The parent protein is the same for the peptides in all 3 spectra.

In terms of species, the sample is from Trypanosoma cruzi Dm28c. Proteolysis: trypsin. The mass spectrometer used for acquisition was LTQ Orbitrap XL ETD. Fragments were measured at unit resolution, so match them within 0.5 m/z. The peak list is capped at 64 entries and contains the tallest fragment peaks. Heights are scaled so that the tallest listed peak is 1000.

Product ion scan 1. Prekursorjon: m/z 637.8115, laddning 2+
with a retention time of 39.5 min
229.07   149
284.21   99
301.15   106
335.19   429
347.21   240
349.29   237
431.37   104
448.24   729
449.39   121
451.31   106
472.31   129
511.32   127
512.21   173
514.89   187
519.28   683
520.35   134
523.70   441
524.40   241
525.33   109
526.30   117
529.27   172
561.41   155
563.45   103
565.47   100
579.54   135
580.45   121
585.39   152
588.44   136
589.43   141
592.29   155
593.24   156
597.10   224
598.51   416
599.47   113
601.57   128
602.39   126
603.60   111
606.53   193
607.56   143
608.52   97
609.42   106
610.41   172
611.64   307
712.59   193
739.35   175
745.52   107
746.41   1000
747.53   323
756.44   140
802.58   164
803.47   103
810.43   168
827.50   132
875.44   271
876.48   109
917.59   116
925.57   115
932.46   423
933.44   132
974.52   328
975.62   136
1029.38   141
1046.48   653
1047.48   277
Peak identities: 335.19 y2 +C(cam)R; 448.24 y3 +L; 519.28 y4 +A; 746.41 y6 +LN; 875.44 y7 +E; 932.46 y8 +G; 1046.48 y9 +N; 523.70 y9++; 588.44 y10++ +E; 229.07 b2 +VE; 529.27 b5 +NGE; 756.44 b7 +LN; 827.50 b8 +A; 511.32 b5-H2O; 512.21 b5-NH3; 739.35 b7-NH3; 449.39 y3 M+1; 520.35 y4 M+1; 747.53 y6 M+1; 876.48 y7 M+1; 933.44 y8 M+1; 1047.48 y9 M+1
Peptide call: VENGELNALC(cam)R
P(correct): 99%
Next best: none close

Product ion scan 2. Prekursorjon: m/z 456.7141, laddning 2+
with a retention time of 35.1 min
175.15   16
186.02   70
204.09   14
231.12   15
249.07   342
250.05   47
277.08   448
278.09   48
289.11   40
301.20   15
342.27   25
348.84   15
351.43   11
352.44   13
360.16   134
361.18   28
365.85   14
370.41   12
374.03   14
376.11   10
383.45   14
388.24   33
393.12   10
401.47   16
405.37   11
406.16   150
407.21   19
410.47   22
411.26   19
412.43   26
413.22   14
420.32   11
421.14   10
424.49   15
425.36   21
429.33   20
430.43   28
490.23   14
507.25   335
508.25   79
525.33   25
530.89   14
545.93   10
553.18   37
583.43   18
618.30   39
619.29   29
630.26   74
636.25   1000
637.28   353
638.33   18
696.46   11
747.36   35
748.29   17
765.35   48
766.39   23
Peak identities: 289.11 y2 +NR; 360.16 y3 +A; 507.25 y4 +F; 636.25 y5 +E; 765.35 y6 +E; 277.08 b2 +FE; 406.16 b3 +E; 553.18 b4 +F; 618.30 y5-H2O; 747.36 y6-H2O; 388.24 b3-H2O; 249.07 a2; 361.18 y3 M+1; 407.21 b3 M+1; 508.25 y4 M+1; 637.28 y5 M+1; 766.39 y6 M+1
Peptide call: FEEFANR
P(correct): 99%
Next best: none close

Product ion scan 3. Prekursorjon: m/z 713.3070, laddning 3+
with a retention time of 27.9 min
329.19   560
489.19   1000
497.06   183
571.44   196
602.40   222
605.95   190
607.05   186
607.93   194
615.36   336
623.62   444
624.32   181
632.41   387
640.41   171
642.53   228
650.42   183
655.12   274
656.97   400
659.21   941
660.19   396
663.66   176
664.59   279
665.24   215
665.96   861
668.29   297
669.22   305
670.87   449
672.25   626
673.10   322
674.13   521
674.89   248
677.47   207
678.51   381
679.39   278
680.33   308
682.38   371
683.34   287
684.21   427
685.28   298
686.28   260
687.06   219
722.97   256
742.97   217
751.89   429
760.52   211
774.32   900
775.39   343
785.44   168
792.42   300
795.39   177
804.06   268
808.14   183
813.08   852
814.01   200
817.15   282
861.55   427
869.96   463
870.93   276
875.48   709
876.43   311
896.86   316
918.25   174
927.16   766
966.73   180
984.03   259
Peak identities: 329.19 y3 +PGR; 489.19 y4 +C(cam); 602.40 y5 +L; 659.21 y6 +G; 774.32 y7 +D; 875.48 y8 +T; 672.25 y13++; 813.08 y16++ +GSH; 869.96 y17++ +N; 927.16 y18++ +N; 984.03 y19++ +N; 795.39 b8; 632.41 b13++; 660.19 y6 M+1; 775.39 y7 M+1; 876.43 y8 M+1
Peptide call: GNNNNGSHPAGNETDGLC(cam)PGR
P(correct): 99%
Next best: none close

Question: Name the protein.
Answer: Uncharacterized protein (TCDM_01567, V5BYJ2).

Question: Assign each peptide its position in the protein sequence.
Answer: FEEFANR (89-95), VENGELNALCR (161-171), GNNNNGSHPAGNETDGLCPGR (308-328).

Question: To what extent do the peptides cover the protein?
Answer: The peptides include 39 of the 333 residues of the protein (12%).